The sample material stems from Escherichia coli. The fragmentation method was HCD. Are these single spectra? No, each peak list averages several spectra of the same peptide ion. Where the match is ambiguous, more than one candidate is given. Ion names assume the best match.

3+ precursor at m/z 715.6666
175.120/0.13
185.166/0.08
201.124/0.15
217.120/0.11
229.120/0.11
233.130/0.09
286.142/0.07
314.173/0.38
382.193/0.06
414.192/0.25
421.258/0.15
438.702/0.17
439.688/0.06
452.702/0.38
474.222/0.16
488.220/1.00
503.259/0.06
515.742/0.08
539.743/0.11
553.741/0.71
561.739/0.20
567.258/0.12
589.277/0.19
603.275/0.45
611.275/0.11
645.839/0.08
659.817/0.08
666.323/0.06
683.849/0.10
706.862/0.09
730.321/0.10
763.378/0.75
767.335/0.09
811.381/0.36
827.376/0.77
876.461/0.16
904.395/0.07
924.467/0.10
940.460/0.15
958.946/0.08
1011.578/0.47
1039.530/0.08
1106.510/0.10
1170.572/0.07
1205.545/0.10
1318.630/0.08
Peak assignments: 175.12: y1 | 201.12: a2 | 229.12: b2 | 286.14: b3 | 382.19: y7-CH4SO 2+ | 414.19: y7 2+ | 452.70: b9 2+ | 488.22: b10 2+ | 503.26: y5-CH4SO | 553.74: b11 2+ | 567.26: y5 | 603.28: b12 2+ | 659.82: b13 2+ | 666.32: y6-CH4SO | 730.32: y6 | 763.38: y7-CH4SO | 767.34: b8 | 827.38: y7 | 876.46: y8-CH4SO | 904.40: b9 | 940.46: y8 | 958.95: y18 2+ | 1039.53: y9 | 1170.57: y10 | 1205.55: b12 | 1318.63: b13
Match: VEGAHSGEHAMVLPYGSTM(+15.99)R
Posterior probability: 0.99
Modified residues: oxidation on M19
Calculated monoisotopic mass: 2143.9779 Da
Intensity explained: 66%
Residues the ladder does not order: V1-E2, A4-E8, G16-M19